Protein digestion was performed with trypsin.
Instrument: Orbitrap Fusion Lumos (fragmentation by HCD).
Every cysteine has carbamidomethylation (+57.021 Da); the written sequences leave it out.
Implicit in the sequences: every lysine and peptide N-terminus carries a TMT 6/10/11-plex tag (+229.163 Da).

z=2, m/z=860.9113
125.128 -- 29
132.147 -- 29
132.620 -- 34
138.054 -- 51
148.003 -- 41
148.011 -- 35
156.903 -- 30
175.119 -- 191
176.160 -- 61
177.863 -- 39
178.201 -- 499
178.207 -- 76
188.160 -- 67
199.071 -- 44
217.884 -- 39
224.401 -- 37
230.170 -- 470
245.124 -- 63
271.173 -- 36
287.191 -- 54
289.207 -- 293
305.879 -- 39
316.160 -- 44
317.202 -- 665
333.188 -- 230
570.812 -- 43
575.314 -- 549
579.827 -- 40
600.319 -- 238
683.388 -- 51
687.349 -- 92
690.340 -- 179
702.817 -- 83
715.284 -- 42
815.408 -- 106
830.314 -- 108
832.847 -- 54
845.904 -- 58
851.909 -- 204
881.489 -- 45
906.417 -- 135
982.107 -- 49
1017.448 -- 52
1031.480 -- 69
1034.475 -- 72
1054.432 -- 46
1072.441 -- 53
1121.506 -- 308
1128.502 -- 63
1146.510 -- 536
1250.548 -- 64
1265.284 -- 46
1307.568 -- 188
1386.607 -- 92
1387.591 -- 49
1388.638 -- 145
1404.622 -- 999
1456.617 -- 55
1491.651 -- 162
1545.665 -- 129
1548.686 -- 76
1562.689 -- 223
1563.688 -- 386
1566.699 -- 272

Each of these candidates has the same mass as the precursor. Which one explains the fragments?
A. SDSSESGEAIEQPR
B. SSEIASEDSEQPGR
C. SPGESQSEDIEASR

Candidate C. For the b and y ions, the match counts are 4 for A, 4 for B and 18 for C.

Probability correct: 0.99
Peaks accounted for:
- 175.119: y1
- 333.188: y3
- 575.314: y5
- 690.340: y6
- 906.417: y8
- 1034.475: y9
- 1121.506: y10
- 1250.548: y11
- 1307.568: y12
- 1404.622: y13
- 702.817: y13 2+
- 317.202: b1
- 600.319: b4
- 687.349: b5
- 815.408: b6
- 1031.480: b8
- 1146.510: b9
- 1388.638: b11
- 245.124: y2-NH3
- 316.160: y3-NH3
- 1017.448: y9-NH3
- 1386.607: y13-H2O
- 1387.591: y13-NH3
- 1128.502: b9-H2O
- 289.207: a1
- 851.909: precursor-H2O 2+
- 230.170: whole tag